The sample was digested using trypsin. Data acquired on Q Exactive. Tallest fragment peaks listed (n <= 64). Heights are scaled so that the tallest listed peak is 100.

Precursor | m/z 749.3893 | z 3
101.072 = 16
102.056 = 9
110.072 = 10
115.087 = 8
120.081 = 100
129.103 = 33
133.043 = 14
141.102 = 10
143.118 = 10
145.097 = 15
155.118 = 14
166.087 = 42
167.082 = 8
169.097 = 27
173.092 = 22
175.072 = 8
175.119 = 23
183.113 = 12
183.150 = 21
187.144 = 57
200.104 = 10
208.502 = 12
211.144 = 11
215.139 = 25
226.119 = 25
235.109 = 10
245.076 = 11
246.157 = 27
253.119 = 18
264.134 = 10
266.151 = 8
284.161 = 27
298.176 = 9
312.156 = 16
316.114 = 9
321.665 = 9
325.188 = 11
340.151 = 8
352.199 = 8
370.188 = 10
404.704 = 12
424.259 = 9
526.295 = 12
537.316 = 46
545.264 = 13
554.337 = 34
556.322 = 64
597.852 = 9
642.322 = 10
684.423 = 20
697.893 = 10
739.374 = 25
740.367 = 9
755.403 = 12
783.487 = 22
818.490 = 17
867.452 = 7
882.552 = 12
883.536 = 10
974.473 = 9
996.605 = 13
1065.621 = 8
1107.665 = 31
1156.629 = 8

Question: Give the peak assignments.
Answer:
- Imm-Q, 101.072
- Imm-E, 102.056
- y(1), 175.119
- a(2), 187.144
- b(2), 215.139
- b(3)-H3PO4, 284.161
- DEA internal, 316.114
- PQV internal, 325.188
- PQVV internal, 424.259
- y(10)^2, 554.337
- y(5), 556.322
- y(11)^2, 597.852
- y(6), 684.423
- y(13)^2, 697.893
- y(14)^2, 755.403
- y(7), 783.487
- y(8), 882.552
- y(10), 1107.665

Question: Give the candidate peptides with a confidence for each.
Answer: TLS[+79.9663]LELDEASPQVVKPGLNR
ID confidence: 0.95

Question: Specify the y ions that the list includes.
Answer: y1, y5, y6, y7, y8, y10, y11, y13 and y14.

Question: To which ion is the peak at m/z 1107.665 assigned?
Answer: The ion observed at m/z 1107.665 is y(10). It represents the last 10 residues (PQVVKPGLNR), charge 1+.

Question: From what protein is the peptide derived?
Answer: Uncharacterized protein (NCU09824, V5INM4), residues 137 to 156.

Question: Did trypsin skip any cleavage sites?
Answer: The peptide contains none.